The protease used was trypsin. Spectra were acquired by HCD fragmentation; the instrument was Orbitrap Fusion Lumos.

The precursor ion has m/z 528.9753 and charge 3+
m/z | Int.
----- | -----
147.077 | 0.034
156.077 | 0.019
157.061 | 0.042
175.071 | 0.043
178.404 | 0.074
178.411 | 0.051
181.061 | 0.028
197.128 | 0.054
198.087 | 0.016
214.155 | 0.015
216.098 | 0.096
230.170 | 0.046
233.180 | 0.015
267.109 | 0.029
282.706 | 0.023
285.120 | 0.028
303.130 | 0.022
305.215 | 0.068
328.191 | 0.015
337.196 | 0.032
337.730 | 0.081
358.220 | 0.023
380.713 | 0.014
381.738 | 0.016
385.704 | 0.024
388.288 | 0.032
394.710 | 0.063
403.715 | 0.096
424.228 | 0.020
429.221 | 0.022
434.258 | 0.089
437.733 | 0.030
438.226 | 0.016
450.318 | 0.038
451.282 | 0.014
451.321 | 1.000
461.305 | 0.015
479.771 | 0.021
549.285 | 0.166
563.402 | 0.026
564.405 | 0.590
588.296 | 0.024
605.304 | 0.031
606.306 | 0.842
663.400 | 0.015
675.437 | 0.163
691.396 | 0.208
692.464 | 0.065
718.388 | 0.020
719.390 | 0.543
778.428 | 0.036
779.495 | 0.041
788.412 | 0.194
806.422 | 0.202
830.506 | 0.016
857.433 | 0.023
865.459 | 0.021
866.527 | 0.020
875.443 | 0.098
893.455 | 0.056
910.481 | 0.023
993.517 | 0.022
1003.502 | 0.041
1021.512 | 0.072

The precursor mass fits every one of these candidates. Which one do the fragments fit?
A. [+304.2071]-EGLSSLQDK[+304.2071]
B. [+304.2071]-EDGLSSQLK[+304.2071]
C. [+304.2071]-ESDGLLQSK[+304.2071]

Selected: B, [+304.2071]-EDGLSSQLK[+304.2071].

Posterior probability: 0.99
Peak labels: y1 at 451.321; y2 at 564.405; y2(2+) at 282.706; y3 at 692.464; y4 at 779.495; y5 at 866.527; b1 at 434.258; b2 at 549.285; b3 at 606.306; b4 at 719.390; b5 at 806.422; b6 at 893.455; b7 at 1021.512; y3-NH3 at 675.437; y4-NH3(2+) at 381.738; b3-H2O at 588.296; b5-H2O at 788.412; b6-H2O at 875.443; b7-H2O at 1003.502; a4 at 691.396; a5 at 778.428; a6 at 865.459; a7 at 993.517; internal SS-CO at 147.077; internal SS-H2O at 157.061; internal SS at 175.071; internal SQ-H2O at 198.087; internal SQ at 216.098; internal SSQ-H2O at 285.120; internal SSQ at 303.130; whole tag at 305.215